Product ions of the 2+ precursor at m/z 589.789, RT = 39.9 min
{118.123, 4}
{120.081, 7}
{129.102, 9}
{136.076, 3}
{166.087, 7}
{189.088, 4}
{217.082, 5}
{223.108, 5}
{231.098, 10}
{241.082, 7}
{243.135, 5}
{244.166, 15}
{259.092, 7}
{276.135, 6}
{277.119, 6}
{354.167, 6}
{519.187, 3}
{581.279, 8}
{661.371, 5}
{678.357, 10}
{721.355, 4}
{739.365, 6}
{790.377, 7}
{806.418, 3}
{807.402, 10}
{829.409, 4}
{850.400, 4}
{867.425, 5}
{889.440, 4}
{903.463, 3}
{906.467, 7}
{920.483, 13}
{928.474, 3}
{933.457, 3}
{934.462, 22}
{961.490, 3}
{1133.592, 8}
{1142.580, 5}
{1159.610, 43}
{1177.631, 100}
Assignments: 166.087 y1, 678.357 y5, 807.402 y6, 920.483 y7, 259.092 b2, 276.135 y2-H2O, 277.119 y2-NH3, 790.377 y6-NH3, 903.463 y7-NH3, 241.082 b2-H2O, 354.167 b3-H2O, 739.365 b6-H2O, 867.425 b7-H2O, 231.098 a2, 581.279 precursor-NH3++, 120.081 Imm-F
First choice: EELEKQQQF (prob. 99%)
PTMs: none
Molecular formula: C51H79N13O19
Intensity explained: 30%
Bonds covered: 4 of 8
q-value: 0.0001
Neutral mass: 1177.563 Da
Residues whose order the peaks leave open: K5-Q8

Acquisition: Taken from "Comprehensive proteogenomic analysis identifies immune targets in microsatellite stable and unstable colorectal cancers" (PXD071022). This one is from Homo sapiens. Experimental condition: material: primary tumor tissue (sigmoid colon); clinical group: colon adenocarcinoma; extract: HLA class I peptides (W6/32 immunoprecipitation). Protease treatment was omitted before the peptides were measured. MS instrument: Orbitrap Ascend.